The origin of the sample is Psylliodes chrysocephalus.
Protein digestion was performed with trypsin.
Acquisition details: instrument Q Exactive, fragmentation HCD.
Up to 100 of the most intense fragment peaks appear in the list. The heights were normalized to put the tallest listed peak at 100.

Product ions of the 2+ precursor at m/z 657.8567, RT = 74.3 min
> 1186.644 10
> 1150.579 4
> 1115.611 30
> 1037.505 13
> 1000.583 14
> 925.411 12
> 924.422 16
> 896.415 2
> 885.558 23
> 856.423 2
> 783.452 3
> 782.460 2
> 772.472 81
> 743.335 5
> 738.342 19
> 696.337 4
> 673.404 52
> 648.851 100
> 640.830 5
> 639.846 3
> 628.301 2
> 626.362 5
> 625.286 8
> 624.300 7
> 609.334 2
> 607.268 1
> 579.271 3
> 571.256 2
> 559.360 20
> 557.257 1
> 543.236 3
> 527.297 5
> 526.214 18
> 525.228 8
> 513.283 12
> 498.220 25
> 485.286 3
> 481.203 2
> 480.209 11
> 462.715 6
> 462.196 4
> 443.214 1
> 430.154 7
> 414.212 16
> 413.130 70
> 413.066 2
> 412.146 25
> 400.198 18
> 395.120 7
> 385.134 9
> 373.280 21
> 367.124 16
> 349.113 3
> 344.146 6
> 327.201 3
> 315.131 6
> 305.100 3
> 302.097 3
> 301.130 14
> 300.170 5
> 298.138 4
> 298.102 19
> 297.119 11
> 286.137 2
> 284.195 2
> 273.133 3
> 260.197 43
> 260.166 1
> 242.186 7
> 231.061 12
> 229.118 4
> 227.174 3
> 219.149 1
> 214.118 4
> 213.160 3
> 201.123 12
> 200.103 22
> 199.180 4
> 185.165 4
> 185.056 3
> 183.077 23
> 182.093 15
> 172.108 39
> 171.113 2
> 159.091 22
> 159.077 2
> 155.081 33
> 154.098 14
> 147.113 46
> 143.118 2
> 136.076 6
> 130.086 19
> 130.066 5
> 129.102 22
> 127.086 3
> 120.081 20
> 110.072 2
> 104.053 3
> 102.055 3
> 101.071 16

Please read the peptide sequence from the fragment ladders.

The precursor is at m/z 657.8567, its charge is 2+, and its neutral mass is 1313.699 Da.

The y ladder begins at 19.018 (water plus a proton) and is read from the C-terminus:
y1 147.113: +128.095 = K
y2 260.197: +113.084 = L/I
y3 373.280: +113.083 = L/I
y4 559.360: +186.080 = W
y5 673.404: +114.044 = N
y6 772.472: +99.068 = V
y7 885.558: +113.086 = L/I
y8 1000.583: +115.025 = D
y9 1115.611: +115.028 = D
y10 1186.644: +71.033 = A
Gap between the last y ion and the whole peptide (MH+): 128.06 = Q

b-ion ladder, read starting at the N-terminus, from a single proton (1.007):
b2 200.103: +199.096 = a gap that may be A + Q (this step gives no order)
b3 315.131: +115.028 = D
b4 430.154: +115.023 = D
b5 543.236: +113.082 = L/I

The peptide that matches is QADDIVNWLLK, with a calculated mass of 1313.698 Da. Caveat: nothing in these steps tells L from I.

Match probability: 99%
Fragment assignments:
  648.851 precursor-18^2
  772.472 y6
  413.130 b4-17
  673.404 y5
  147.113 y1
  260.197 y2
  172.108 a2
  1115.611 y9
  412.146 b4-18
  183.077 b2-17
  885.558 y7
  159.091 immonium W
  200.103 b2
  129.102 y1-18
  373.280 y3
  559.360 y4
  298.102 b3-17
  738.342 b7-18
  130.086 y1-17
  526.214 b5-17
  400.198 internal-VNW
  924.422 b8-18
  101.071 a1
  414.212 internal-NWL
  182.093 b2-18
  1000.583 y8
  301.130 internal-NW
  1037.505 b9-18
  513.283 internal-IVNW
  231.061 internal-DD
  201.123 internal-DI-28
  925.411 b8-17
  297.119 b3-18
  1186.644 y10
  525.228 b5-18
  625.286 b6-17
  624.300 b6-18
  242.186 y2-18
  430.154 b4
  315.131 b3
  344.146 internal-DDI
  527.297 internal-NWLL
  300.170 internal-WL
  1150.579 b10-18
  199.180 internal-LL-28
  229.118 internal-DI
  214.118 internal-VN
  185.165 internal-IV-28
  302.097 internal-ADD
  273.133 internal-NW-28
  227.174 internal-LL
  213.160 internal-IV
  327.201 internal-IVN
  543.236 b5
  443.214 internal-DDIV